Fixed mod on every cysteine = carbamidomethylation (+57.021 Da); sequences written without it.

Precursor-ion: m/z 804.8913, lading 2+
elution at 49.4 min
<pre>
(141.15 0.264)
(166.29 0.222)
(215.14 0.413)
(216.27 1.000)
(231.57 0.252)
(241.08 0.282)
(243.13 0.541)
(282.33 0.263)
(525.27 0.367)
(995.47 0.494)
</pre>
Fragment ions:
243.13  b2
995.47  y10
215.14  a2
525.27  y5
Sequence: IEEELGENAVYAGSK
P(correct): 60%

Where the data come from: The sample derives from Aspergillus fumigatus CEA10. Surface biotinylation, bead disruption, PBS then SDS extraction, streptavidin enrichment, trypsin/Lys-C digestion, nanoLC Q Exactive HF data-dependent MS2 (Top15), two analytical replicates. enzyme=trypsin. For these measurements the instrument was Q Exactive HF.